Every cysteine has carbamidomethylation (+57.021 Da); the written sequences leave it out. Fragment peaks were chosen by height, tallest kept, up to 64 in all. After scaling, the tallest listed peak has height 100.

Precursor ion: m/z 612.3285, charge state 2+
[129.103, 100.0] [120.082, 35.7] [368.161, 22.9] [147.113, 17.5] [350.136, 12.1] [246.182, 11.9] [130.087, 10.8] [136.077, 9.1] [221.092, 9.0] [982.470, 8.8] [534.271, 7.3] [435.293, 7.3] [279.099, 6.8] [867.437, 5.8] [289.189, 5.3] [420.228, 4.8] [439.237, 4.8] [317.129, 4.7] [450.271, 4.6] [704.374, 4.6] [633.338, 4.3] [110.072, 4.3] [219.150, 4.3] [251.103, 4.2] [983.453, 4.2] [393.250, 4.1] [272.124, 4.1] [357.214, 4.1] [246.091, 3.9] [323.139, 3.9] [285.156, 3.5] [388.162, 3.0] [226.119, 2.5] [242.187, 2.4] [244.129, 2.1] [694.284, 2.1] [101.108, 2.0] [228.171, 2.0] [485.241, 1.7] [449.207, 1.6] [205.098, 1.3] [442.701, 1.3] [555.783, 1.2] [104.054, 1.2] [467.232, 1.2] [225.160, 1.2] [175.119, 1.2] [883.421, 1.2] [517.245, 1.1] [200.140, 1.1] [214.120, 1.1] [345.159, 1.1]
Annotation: {"y1 +K": 147.113, "y3 +AA": 289.189, "y4 +M": 420.228, "y5 +N": 534.271, "y6 +V": 633.338, "y7 +A": 704.374, "y8 +Y": 867.437, "y9 +D": 982.470, "y10²⁺ +K": 555.783, "b2 +IK": 242.187, "b3 +D": 357.214, "y1-H2O": 129.103, "y1-NH3": 130.087, "y2-H2O": 200.140, "y5-NH3": 517.245, "b2-NH3": 225.160, "internal-AVN": 285.156, "internal-NMA": 317.129, "internal-VNM": 345.159, "internal-DYA": 350.136, "internal-DYAV": 449.207, "Imm-K": 101.108, "Imm-M": 104.054, "Imm-Y": 136.077}
Ranking:
#1 IKDYAVNMAAK (99%)
Chemical formula: C54H90N14O16S | Monoisotopic mass: 1222.6380 Da | Precursor error: +3.6 ppm | Share of listed intensity explained: 58% | Bonds covered: 9 of 10 | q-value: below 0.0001 | Protein match: Protein translocase subunit SecD (secD, A0A0B7H0V4) | Measured neutral mass: 1222.642 Da | Order not fixed by the main ion series: none

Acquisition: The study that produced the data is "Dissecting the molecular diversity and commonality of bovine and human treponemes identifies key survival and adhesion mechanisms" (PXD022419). Sample details: material: cell pellet. The peptides come from proteins digested with trypsin. MS/MS acquired on Q Exactive.